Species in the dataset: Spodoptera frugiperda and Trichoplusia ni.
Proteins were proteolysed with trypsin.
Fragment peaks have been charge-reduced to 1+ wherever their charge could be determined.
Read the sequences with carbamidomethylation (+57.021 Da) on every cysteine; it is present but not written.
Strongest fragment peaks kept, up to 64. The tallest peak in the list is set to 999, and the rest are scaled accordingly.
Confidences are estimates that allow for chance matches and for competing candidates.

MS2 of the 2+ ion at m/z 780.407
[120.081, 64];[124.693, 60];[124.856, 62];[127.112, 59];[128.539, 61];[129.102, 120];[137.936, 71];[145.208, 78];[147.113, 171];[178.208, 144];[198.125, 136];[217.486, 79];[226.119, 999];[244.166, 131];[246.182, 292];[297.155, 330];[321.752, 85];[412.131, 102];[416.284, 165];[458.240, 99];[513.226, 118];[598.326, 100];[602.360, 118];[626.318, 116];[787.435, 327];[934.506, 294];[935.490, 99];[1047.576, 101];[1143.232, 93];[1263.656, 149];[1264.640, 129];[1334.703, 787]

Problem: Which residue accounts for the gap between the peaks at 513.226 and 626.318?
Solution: The peaks are 113.092 apart, matching leucine or isoleucine (L/I) with residue mass 113.084.

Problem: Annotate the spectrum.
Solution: 120.081 -> imm(F); 129.102 -> y1-H2O; 147.113 -> y1; 198.125 -> a2; 226.119 -> b2; 246.182 -> y2; 297.155 -> b3; 416.284 -> y4; 513.226 -> b5; 602.360 -> y6; 626.318 -> b6; 787.435 -> y8; 934.506 -> y9; 1047.576 -> y10; 1263.656 -> y12; 1334.703 -> y13

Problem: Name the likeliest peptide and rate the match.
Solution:
1) PQATDLFGQADAVVK	0.99

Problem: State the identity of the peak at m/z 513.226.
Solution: What appears at m/z 513.226 is b5, namely the first 5 residues (PQATD), charge 1+.